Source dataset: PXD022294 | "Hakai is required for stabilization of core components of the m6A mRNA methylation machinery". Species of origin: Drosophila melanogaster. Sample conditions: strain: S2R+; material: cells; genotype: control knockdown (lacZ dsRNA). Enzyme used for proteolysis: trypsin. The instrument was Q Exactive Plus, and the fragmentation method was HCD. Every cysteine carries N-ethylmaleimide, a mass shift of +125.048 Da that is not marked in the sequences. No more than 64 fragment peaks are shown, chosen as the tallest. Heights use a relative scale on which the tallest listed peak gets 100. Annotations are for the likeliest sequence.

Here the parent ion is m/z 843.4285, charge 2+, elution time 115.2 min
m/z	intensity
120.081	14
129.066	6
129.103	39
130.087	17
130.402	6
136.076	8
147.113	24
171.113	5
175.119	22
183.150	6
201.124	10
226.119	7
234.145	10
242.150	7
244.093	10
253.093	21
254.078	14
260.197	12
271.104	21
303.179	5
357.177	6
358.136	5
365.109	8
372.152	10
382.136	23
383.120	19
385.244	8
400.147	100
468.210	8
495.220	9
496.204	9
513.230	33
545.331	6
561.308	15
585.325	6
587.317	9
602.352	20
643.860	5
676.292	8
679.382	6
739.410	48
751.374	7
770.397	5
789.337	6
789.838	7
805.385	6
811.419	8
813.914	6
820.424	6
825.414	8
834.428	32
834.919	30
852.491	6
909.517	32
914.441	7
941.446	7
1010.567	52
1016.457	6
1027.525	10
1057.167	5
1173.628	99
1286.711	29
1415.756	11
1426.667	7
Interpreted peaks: 147.113 is y1 +K, 260.197 is y2 +I, 545.331 is y5 +GEV, 602.352 is y6 +G, 739.410 is y7 +H, 852.491 is y8 +I, 909.517 is y9 +G, 1010.567 is y10 +T, 1173.628 is y11 +Y, 587.317 is y11++, 1286.711 is y12 +I, 643.860 is y12++, 1415.756 is y13 +E, 271.104 is b2 +(+42.01)-NN, 400.147 is b3 +E, 513.230 is b4 +I, 676.292 is b5 +Y, 1426.667 is b13, 129.103 is y1-H2O, 130.087 is y1-NH3, 585.325 is y6-NH3, 253.093 is b2-H2O, 254.078 is b2-NH3, 382.136 is b3-H2O, 383.120 is b3-NH3, 495.220 is b4-H2O, 496.204 is b4-NH3, 129.066 is a1, 372.152 is a3, 834.428 is precursor-H2O++, 834.919 is precursor-NH3++, 171.113 is GI internal, 244.093 is NE internal, 357.177 is NEI internal, 136.076 is Imm-Y
Assignment: (+42.01)-NNEIYTGIHGGEVIK (confidence 40%)
Observed mass: 1684.842 Da